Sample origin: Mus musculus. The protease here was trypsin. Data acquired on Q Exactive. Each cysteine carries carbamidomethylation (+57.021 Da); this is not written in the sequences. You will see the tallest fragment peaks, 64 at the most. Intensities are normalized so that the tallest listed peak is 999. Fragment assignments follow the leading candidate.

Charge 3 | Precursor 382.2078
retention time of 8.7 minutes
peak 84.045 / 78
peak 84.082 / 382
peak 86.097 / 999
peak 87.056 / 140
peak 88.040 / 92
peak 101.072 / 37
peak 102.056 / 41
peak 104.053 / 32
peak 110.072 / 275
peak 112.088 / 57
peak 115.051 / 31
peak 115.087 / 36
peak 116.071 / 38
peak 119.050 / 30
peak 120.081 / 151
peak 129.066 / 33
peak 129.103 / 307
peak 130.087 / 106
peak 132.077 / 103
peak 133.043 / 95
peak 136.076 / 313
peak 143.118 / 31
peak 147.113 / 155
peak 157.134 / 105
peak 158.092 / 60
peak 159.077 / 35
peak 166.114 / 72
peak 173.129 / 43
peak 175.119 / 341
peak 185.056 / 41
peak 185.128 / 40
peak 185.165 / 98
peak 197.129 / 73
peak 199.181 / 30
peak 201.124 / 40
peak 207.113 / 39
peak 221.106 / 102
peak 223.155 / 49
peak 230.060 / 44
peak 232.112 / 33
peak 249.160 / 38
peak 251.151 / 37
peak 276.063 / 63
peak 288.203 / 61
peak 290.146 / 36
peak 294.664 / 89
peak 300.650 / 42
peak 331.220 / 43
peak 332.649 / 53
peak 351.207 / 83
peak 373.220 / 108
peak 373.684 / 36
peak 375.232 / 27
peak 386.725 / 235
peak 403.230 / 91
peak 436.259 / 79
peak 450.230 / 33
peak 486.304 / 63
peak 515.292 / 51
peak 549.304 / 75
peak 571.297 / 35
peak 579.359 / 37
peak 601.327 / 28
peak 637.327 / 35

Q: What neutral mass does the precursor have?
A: It comes to 1143.602 Da, via (m/z − 1.00728) × 3.

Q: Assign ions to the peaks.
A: y1 +R 175.119; y2 +D 290.146; y5²⁺ +RAA 294.664; y6²⁺ +I 351.207; y7²⁺ +A 386.725; y1-NH3 158.092; y5-NH3 571.297; Imm-E-H2O 84.045; Imm-K-NH3 84.082; Imm-L/I 86.097; Imm-D 88.040; Imm-E 102.056; Imm-R-NH3 112.088

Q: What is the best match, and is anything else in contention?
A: KEDAIRAADR
Confidence: 99%

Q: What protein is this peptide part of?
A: Rho guanine nucleotide exchange factor 10 (Arhgef10, Q8C033), residues 775 to 784.

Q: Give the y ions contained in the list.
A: y1, y2, y5, y6 and y7.